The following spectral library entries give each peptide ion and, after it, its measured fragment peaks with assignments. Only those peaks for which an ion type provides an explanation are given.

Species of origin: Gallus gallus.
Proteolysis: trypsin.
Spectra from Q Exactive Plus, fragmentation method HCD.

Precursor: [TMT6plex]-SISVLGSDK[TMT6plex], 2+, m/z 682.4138
[230.1696, 100] "whole tag"
[289.2093, 7] "a1"
[317.2016, 33] "b1"
[376.2748, 70] "y1"
[402.2909, 12] "a2"
[430.2861, 18] "b2"
[517.3170, 32] "b3"
[578.3333, 11] "y3"
[588.3922, 9] "a4"
[598.3732, 9] "b4-H2O"
[616.3878, 24] "b4"
[635.3550, 32] "y4"
[673.4081, 15] "prec-H2O²⁺"
[729.4710, 20] "b5"
[748.4374, 20] "y5"
[786.4841, 10] "b6"
[847.5101, 11] "y6"
[934.5439, 19] "y7"
[988.5474, 18] "b8"
[1047.6182, 10] "y8"
Assignment confidence: secure

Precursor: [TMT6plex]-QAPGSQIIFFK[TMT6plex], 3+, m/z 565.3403
[101.0705, 15] "imm Q"
[120.0807, 52] "imm F"
[230.1693, 75] "whole tag"
[358.2285, 18] "b1"
[376.2749, 78] "y1"
[429.2644, 71] "b2"
[523.3450, 75] "y2"
[583.3345, 31] "b4"
[670.4070, 82] "y3"
[770.4298, 19] "a6"
[780.4177, 17] "b6-H2O"
[798.4293, 100] "b6"
Assignment confidence: secure

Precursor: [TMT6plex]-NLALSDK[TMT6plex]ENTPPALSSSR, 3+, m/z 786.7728
[175.1185, 30] "y1"
[230.1693, 85] "whole tag"
[344.2124, 41] "b1"
[429.3013, 14] "a2"
[457.2967, 29] "b2"
[528.3337, 32] "b3"
[600.8724, 9] "b7²⁺"
[641.4199, 18] "b4"
[665.3917, 28] "b8²⁺"
[717.3885, 19] "y7"
[722.4106, 38] "b9²⁺"
[758.4183, 100] "y12²⁺"
[763.9324, 19] "b10-H2O²⁺"
[772.9363, 50] "b10²⁺"
[780.7671, 50] "prec-H2O³⁺"
[797.4096, 13] "y8-NH3"
[814.4392, 73] "y8"
[843.4761, 47] "b6"
[859.4462, 16] "y14²⁺"
[905.5044, 21] "b13²⁺"
[915.4834, 16] "y9"
[951.5058, 25] "y16²⁺"
[1008.0425, 19] "y17²⁺"
[1029.5243, 20] "y10"
[1158.5703, 9] "y11"
Assignment confidence: secure

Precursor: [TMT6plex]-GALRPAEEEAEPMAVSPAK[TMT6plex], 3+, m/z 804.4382
[201.1060, 8] "internal PM-CO"
[229.0998, 19] "internal PM"
[230.1699, 38] "whole tag"
[272.6858, 21] "y3²⁺"
[300.1369, 23] "internal PMA"
[376.2757, 40] "y1"
[447.3131, 22] "y2"
[462.7730, 9] "b7²⁺"
[527.2943, 11] "b8²⁺"
[544.3645, 100] "y3"
[591.8180, 26] "b9²⁺"
[610.3876, 7] "b4-NH3"
[627.3354, 21] "b10²⁺"
[631.3964, 83] "y4"
[691.8578, 96] "b11²⁺"
[730.4659, 29] "y5"
[740.3840, 52] "b12²⁺"
[798.4248, 7] "prec-H2O³⁺"
[801.5056, 24] "y6"
[841.4214, 58] "b14²⁺"
[890.9619, 15] "b15²⁺"
[925.4650, 6] "b16-H2O²⁺"
[932.5383, 10] "y7"
[934.4711, 9] "b16²⁺"
[1029.5950, 28] "y8"
[1354.7181, 19] "a11"
[1382.7141, 34] "b11"
Assignment confidence: secure